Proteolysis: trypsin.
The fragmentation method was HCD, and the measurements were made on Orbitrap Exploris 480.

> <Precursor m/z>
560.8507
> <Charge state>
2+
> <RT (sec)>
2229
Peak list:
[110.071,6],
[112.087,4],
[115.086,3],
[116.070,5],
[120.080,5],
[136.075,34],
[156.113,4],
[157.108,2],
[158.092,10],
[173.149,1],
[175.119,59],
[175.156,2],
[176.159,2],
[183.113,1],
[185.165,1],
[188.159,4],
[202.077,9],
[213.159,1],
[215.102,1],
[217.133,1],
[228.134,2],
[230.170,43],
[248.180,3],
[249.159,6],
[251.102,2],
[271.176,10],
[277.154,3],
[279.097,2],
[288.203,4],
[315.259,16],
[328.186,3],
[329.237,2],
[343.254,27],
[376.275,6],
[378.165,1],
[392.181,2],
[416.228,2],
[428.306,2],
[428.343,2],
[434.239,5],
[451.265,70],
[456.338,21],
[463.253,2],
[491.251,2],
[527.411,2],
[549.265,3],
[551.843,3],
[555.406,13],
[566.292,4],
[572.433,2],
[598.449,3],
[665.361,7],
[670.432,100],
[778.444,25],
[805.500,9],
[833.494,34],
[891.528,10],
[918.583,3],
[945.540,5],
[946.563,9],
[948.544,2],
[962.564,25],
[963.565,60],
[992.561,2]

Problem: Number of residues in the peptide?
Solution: 7 residues.

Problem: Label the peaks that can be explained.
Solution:
112.09 → immonium R-NH3
136.08 → immonium Y
157.11 → y1-H2O
158.09 → y1-NH3
175.12 → y1
185.17 → int. LV-CO
213.16 → int. LV
215.10 → int. VD
230.17 → tag ion
249.16 → int. YL-CO
251.10 → int. DY-CO
271.18 → y2-NH3
277.15 → int. YL
279.10 → int. DY
288.20 → y2
315.26 → a1
328.19 → int. LVD
343.25 → b1
378.17 → int. VDY
392.18 → int. DYL
428.34 → a2
434.24 → y3-NH3
451.27 → y3
456.34 → b2
491.25 → int. LVDY
527.41 → a3
549.27 → y4-NH3
551.84 → parent-H2O²⁺
555.41 → b3
566.29 → y4
665.36 → y5
670.43 → b4
778.44 → y6
805.50 → a5
833.49 → b5

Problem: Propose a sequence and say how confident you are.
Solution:
  (tmt)-ILVDYLR (99%)